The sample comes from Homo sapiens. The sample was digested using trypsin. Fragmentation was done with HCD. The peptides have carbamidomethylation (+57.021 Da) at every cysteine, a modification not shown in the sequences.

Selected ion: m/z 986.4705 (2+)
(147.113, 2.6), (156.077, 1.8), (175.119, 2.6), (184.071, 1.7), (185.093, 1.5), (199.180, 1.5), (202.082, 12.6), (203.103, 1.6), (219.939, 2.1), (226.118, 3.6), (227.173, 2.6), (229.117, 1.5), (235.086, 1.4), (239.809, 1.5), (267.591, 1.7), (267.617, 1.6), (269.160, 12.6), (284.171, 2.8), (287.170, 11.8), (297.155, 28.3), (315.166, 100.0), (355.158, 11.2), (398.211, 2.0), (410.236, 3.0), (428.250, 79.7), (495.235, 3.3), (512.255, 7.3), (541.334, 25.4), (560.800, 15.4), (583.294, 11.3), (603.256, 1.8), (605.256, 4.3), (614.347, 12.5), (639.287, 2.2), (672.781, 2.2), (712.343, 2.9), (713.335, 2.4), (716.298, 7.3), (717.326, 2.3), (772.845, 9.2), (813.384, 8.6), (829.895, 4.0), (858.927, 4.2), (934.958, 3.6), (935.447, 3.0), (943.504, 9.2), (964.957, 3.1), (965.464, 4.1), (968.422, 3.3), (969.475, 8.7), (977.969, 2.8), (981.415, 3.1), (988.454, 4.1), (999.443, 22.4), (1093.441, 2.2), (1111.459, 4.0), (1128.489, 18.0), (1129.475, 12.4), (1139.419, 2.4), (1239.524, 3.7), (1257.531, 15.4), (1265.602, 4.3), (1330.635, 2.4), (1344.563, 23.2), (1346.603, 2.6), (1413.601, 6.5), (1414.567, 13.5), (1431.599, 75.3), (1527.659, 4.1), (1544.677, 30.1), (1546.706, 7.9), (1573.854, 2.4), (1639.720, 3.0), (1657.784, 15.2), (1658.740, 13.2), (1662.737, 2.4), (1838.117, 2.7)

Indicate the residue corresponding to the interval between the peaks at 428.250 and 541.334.
A difference of 113.084 is observed; it matches leucine or isoleucine (L/I), residue mass 113.084.

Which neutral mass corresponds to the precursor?
1970.926 Da, i.e. (m/z − 1.00728) × 2.

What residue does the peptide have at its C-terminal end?
Lysine, written K.

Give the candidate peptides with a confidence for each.
[Carbamyl]-GTILISSEEGETEANNHK
Match confidence: confident

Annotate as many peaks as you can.
  147.113 y1
  184.071 b2-H2O
  199.180 int(IL-CO)
  202.082 b2
  227.173 int(IL)
  284.171 y2
  287.170 a3
  297.155 b3-H2O
  315.166 b3
  398.211 y3
  410.236 b4-H2O
  428.250 b4
  495.235 y4-NH3
  512.255 y4
  541.334 b5
  583.294 y5
  672.781 y12++
  712.343 y6
  716.298 y13++
  772.845 y14++
  813.384 y7
  999.443 y9
  1111.459 y10-NH3
  1128.489 y10
  1239.524 y11-H2O
  1257.531 y11
  1344.563 y12
  1414.567 y13-NH3
  1431.599 y13
  1527.659 y14-NH3
  1544.677 y14

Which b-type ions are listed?
b2, b3, b4 and b5.

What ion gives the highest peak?
The ion b3 accounts for m/z 315.166: the first 3 residues (GTI), charge 1+.

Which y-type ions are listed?
y1, y2, y3, y4, y5, y6, y7, y9, y10, y11, y12, y13 and y14.

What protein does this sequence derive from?
SUMO-activating enzyme subunit 2 (UBA2, Q9UBT2), residues 487 to 504.